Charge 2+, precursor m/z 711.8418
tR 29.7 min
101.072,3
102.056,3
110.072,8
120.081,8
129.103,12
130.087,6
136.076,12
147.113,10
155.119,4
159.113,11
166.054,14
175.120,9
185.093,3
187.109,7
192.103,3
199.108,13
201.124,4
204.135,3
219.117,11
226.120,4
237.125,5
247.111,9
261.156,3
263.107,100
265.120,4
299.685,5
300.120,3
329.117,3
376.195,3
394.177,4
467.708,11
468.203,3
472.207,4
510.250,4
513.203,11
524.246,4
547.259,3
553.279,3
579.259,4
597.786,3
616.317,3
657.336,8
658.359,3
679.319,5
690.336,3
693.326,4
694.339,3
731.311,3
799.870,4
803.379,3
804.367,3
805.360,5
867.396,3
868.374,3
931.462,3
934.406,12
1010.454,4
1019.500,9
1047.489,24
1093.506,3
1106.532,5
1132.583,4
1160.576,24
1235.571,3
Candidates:
1) VGHSTAHDEIIPM(ox) | 98%
Modifications: oxidation on M13
Molecular formula: C60H95N17O21S
Mass error: +5.7 ppm
Backbone bonds with an ion: 7 of 12
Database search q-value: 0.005
Protein: Malectin (MLEC, Q14165)
Position in protein: 159-171
Precursor neutral mass: 1421.669 Da
Peak labels:
102.06 immonium E
110.07 immonium H
129.10 a2
166.05 y1
199.11 y2-CH4SO
263.11 y2
376.20 y3
394.18 b8-H2O++
467.71 b9++
524.25 b10++
553.28 b6
690.34 b7
805.36 b8
934.41 b9
1019.50 a10
1047.49 b10
1132.58 a11
1160.58 b11

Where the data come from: The sample under study is from Homo sapiens. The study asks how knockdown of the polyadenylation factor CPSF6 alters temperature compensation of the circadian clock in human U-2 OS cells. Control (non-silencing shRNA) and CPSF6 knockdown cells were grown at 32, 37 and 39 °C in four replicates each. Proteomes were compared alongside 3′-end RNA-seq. Enzyme used for proteolysis: trypsin. Recorded with HCD fragmentation (instrument: Q Exactive HF).